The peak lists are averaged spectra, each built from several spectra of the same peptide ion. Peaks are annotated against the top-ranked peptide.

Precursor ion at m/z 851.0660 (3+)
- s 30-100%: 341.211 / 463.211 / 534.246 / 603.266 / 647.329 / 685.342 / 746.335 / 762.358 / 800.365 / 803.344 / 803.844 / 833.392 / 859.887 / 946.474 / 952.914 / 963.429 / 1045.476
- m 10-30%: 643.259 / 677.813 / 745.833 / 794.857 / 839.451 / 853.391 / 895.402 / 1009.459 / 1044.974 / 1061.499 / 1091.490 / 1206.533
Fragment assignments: y3 at 341.211, y6 at 685.342, y7 at 800.365, y8 at 963.429, y9 at 1091.490, y10(2+) at 603.266, y13(2+) at 745.833, y14(2+) at 803.344, y15(2+) at 859.887, y16(2+) at 895.402, y17(2+) at 952.914, y18(2+) at 1009.459, y19(2+) at 1044.974, b4 at 463.211, b5 at 534.246, b6 at 647.329, b7 at 762.358, b8 at 833.392, b9 at 946.474, b10 at 1061.499, y13(2+) 13C at 746.335, y14(2+) 13C at 803.844, y19(2+) 13C at 1045.476
Top hit: SFVEALDAIDN(deam)GINQYDTDQPPK [toss-up, 60%] / SFVEALDAIDNGIN(deam)QYDTDQPPK [long shot, 35%]

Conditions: The sample was sourced from Zea mays. The spectra were recorded with CID fragmentation.